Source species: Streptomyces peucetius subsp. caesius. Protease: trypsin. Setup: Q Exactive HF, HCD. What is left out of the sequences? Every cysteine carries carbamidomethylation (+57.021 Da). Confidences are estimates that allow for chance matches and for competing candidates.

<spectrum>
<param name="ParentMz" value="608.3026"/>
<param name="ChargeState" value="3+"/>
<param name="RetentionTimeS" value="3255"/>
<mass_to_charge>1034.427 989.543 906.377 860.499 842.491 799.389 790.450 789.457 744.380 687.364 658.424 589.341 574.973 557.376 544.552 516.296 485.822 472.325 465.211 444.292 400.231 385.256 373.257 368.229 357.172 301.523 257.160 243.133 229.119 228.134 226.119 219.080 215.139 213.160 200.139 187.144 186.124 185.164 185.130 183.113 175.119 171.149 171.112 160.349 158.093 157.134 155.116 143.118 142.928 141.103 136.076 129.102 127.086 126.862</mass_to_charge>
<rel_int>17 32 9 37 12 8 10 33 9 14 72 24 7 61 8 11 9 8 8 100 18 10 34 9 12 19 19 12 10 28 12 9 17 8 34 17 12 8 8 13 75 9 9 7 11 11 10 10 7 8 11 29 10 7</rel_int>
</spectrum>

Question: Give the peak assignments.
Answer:
- y4, 444.292
- y1, 175.119
- y6, 658.424
- y5, 557.376
- y8, 860.499
- y3, 373.257
- a3, 200.139
- y7, 789.457
- b3, 228.134
- y2-NH3, 257.160
- int(TL-CO), 187.144
- int(TL), 215.139
- b10, 1034.427
- y8-H2O, 842.491
- y1-NH3, 158.093
- int(LA-CO), 157.134
- int(AV-CO), 143.118
- int(AV), 171.112
- int(LA), 185.130

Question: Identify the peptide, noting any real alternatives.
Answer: {"GAVDMKDMDAMTLAVVR": "very high"}

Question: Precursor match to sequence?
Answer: Calc. m/z 608.3002, error +4.0 ppm.

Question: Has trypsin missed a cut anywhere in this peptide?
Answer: 1 missed, following K6.